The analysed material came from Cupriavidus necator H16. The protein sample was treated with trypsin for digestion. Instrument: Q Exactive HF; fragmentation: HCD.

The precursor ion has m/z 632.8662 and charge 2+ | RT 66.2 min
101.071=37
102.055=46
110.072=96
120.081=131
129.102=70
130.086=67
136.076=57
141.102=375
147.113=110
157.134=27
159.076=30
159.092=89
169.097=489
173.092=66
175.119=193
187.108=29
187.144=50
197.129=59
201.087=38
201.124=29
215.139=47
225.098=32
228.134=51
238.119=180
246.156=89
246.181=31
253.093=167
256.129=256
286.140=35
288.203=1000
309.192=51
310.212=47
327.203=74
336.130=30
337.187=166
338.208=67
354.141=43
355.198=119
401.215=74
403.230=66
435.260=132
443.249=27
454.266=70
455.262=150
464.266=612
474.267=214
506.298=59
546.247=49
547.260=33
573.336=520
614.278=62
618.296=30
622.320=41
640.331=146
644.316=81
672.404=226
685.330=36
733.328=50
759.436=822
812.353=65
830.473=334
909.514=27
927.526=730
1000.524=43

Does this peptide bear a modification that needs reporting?
Yes. The peptide carries the following: cyclisation to pyroglutamate on the N-terminus.

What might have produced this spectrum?
[-17.0265]-QIIPASVVADIR
Certainty: 99%

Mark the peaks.
imm. Q 101.071
int. PA-CO 141.102
int. AS 159.076
int. PA 169.097
y1 175.119
int. SV 187.108
a2 197.129
int. PAS-H2O 238.119
int. PAS 256.129
int. VAD 286.140
y2 288.203
a3 310.212
b3 338.208
int. PASV 355.198
y3 403.230
b4 435.260
int. PASVV 454.266
y9-H2O++ 455.262
y9++ 464.266
y4 474.267
b5 506.298
y5 573.336
y6 672.404
y7 759.436
y8 830.473
y9-H2O 909.514
y9 927.526